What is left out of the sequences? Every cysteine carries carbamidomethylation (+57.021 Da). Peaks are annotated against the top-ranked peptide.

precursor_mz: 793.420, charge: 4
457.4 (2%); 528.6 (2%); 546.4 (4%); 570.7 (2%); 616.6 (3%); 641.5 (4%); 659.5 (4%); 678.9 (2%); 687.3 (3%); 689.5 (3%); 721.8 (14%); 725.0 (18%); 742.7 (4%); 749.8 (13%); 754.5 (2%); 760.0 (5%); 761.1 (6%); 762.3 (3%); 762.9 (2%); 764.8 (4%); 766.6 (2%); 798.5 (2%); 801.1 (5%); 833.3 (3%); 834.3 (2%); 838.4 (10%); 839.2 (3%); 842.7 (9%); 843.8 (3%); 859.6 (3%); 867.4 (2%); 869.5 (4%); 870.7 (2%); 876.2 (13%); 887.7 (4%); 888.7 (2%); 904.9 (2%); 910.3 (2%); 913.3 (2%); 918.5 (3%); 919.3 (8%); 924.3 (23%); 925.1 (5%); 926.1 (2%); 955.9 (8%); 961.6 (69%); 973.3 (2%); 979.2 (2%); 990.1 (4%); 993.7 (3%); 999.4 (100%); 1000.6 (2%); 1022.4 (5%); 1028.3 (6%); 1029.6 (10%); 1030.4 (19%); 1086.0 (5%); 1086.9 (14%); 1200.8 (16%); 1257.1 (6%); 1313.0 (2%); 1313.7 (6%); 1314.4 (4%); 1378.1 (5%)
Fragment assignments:
* 546.4 = y5
* 659.5 = y6
* 761.1 = b13^2
* 842.7 = b14^2
* 924.3 = b15^2
* 1029.6 = b17^2
* 1086.0 = b18^2
* 838.4 = b21^3
* 876.2 = b22^3
* 961.6 = b24^3
* 641.5 = y6-18
* 869.5 = y8-18
Possible sequences: {"DSEWRGQKSSLVFYYPNLLDLLKQLSA": "99%"}
Modified residues: none
Monoisotopic mass: 3169.6448 Da
Intensity explained: 32%
Backbone bonds with an ion: 8 of 26
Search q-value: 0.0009
Source protein: ATP-dependent 6-phosphofructokinase (pfk1, O42938)
Residues: 90-116
Measured neutral mass: 3169.651 Da

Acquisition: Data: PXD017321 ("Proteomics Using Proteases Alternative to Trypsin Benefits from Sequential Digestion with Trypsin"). Species of origin: Schizosaccharomyces pombe OY26. The sample: strain: oy26; material: whole cell lysate; extract: in-gel digest with AspN. Peptides were generated by digestion with Asp-N. Instrument and fragmentation method: LTQ Orbitrap Elite, CID. Fragment masses are of low resolution, good to about 0.5 m/z.